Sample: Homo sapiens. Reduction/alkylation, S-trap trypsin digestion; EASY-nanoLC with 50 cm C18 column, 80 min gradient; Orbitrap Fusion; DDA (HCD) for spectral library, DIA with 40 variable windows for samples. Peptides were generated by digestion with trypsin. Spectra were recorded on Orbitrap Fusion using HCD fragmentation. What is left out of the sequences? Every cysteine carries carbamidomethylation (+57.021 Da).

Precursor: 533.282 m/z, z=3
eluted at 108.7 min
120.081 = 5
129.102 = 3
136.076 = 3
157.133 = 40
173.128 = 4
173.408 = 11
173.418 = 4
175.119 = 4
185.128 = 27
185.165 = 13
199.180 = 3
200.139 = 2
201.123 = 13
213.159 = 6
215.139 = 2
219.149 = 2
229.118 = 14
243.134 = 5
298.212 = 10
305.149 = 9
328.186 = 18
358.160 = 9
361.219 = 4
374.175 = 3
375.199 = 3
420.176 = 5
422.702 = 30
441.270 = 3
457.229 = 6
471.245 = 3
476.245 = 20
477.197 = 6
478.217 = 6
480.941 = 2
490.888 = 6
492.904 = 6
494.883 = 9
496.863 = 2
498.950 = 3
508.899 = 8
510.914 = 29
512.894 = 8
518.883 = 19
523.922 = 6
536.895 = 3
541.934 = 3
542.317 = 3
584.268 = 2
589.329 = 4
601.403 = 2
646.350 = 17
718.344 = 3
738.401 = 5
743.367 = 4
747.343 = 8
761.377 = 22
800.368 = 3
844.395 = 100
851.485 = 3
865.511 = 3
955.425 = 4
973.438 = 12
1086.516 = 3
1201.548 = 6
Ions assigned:
m/z 157.133: a2
m/z 175.119: y1
m/z 185.128: b2
m/z 185.165: internal LV-CO
m/z 201.123: internal DL-CO
m/z 213.159: internal LV
m/z 215.139: internal LE-CO
m/z 229.118: internal DL
m/z 243.134: internal LE
m/z 298.212: b3
m/z 328.186: internal LVD
m/z 358.160: internal DLE
m/z 361.219: y3
m/z 374.175: y7^2
m/z 422.702: y8^2
m/z 441.270: internal ILVD
m/z 457.229: internal VDLE
m/z 476.245: y4
m/z 478.217: y9-H2O^2
m/z 747.343: y7
m/z 844.395: y8
m/z 851.485: b8
m/z 955.425: y9-H2O
m/z 973.438: y9
m/z 1086.516: y10
m/z 1201.548: y11
Candidate: AILVDLEPGT[-18.0106]MDSVR 85%
Matched intensity: 61%
Bond coverage: 10 of 14
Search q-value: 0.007
Order not fixed by the main ion series: A1-I2, G9-M11, S13-V14